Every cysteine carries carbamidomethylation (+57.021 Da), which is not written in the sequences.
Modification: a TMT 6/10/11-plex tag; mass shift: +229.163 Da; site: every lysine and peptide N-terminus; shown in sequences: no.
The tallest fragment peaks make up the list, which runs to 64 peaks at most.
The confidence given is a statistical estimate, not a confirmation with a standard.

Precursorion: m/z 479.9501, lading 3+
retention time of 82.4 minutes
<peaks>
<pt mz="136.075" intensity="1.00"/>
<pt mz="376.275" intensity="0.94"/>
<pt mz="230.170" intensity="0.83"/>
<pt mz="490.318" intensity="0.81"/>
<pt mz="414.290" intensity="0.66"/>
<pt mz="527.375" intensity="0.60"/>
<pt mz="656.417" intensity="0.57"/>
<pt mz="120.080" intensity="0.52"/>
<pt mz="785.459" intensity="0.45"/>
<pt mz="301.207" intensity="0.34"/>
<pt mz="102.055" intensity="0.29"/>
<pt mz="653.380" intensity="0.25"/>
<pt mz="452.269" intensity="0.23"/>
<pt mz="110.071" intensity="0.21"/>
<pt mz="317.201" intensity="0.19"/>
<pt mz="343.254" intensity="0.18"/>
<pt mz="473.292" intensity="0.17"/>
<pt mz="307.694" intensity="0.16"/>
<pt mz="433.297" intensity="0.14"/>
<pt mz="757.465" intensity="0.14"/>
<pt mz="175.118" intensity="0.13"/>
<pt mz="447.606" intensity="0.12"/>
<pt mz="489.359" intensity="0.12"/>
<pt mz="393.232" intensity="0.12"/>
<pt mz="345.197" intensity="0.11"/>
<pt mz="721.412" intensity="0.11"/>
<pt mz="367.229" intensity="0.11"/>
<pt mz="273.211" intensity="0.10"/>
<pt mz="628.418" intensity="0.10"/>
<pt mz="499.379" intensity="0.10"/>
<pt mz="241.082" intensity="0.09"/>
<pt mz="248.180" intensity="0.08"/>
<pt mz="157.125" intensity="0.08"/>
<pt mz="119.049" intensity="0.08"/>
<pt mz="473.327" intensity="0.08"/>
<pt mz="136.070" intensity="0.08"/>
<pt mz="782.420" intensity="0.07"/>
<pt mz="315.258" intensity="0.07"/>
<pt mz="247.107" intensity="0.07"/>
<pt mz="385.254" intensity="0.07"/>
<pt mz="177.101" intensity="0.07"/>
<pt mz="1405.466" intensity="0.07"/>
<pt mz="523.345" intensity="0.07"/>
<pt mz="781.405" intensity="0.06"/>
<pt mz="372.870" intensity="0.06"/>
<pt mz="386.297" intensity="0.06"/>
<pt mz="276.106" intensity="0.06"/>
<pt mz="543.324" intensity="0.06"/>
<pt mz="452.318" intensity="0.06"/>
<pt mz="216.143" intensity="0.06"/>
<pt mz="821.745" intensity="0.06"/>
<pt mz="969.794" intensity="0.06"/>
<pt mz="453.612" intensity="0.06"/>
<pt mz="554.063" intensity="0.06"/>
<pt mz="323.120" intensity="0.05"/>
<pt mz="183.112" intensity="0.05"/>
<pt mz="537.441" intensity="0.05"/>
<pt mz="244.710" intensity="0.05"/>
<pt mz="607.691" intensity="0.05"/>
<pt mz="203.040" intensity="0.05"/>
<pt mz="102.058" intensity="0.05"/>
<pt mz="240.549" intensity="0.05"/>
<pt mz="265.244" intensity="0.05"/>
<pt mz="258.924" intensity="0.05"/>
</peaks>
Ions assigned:
- y1+, 376.275
- y2+, 490.318
- y3+, 653.380
- y4+, 782.420
- b1+, 301.207
- b2+, 414.290
- b3+, 527.375
- b4+, 656.417
- b5+, 785.459
- y2-NH3+, 473.292
- a1+, 273.211
- a2+, 386.297
- a3+, 499.379
- a4+, 628.418
- a5+, 757.465
- immonium E, 102.055
- immonium Y, 136.075
- whole tag, 230.170
Match: ALLEEYNK (prob. 0.99)
Formula: C60[13C]8H110N12[15N]2O19
Calculated mass: 1436.8281 Da
Bonds covered: 7 of 7
Protein: Dynactin subunit 3 (DCTN3, A0ABI7XGW3)
Residues: 149-156
Taxon: Felis catus

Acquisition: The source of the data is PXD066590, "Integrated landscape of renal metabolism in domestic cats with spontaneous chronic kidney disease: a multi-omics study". Taxon: Felis catus. Conditions of this sample: material: kidney cortex. Proteolytic enzyme: trypsin. Recorded on Orbitrap Fusion Lumos.